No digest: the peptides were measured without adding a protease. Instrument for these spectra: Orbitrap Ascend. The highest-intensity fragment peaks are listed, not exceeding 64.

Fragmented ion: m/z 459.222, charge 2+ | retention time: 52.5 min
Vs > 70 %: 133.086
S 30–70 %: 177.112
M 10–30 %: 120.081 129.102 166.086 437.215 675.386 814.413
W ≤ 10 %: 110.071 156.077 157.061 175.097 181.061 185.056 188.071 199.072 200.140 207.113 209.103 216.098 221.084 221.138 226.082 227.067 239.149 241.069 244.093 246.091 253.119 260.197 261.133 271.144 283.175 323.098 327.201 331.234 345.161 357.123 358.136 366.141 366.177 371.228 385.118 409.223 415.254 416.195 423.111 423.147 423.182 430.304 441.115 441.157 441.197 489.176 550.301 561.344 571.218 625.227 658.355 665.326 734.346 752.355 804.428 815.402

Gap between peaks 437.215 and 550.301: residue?
A residue mass of 113.084, that of leucine or isoleucine (L/I), matches the observed gap of 113.086.

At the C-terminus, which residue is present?
F (phenylalanine).

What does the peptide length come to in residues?
Residues: 8.

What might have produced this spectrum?
VEHAIDSF - 99%

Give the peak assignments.
y1 (166.086), y2 (253.119), b3 (366.177), b4 (437.215), b5 (550.301), b6 (665.326), b7 (752.355), b7-H2O (734.346), a4 (409.223), immonium H (110.071), immonium F (120.081)
Looks chimeric with: NENMVAKL, charge 2, m/z 459.74; its peaks: b2 (244.093), y2 (260.197), y3 (331.234), b3 (358.136), y4 (430.304), b4 (489.176), y5 (561.344), y6 (675.386), y7 (804.428)